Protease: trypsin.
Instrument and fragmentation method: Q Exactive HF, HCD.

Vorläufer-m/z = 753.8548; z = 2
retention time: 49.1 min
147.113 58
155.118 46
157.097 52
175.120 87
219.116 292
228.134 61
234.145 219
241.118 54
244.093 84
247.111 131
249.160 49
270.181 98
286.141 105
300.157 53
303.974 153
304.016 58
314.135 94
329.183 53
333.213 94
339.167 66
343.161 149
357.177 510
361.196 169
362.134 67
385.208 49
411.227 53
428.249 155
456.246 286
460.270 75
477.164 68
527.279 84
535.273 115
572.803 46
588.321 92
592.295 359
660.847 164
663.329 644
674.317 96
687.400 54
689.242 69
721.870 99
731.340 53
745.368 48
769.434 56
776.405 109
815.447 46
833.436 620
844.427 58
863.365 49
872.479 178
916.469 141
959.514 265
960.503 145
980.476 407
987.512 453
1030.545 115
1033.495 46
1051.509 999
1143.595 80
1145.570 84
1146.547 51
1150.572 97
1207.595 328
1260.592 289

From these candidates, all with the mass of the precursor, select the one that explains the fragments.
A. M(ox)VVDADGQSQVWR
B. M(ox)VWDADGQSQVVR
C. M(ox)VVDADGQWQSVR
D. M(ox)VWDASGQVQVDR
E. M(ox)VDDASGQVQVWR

E, which is M(ox)VDDASGQVQVWR. b and y ions matched to peaks: 6 for A, 3 for B, 3 for C, 3 for D and 14 for E.

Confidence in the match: 99%
Peak labels:
175.12  y_1 +R
361.20  y_2 +W
460.27  y_3 +V
588.32  y_4 +Q
687.40  y_5 +V
815.45  y_6 +Q
872.48  y_7 +G
959.51  y_8 +S
1030.55  y_9 +A
1145.57  y_10 +D
1260.59  y_11 +D
247.11  b_2 +M(ox)V
362.13  b_3 +D
477.16  b_4 +D
219.12  a_2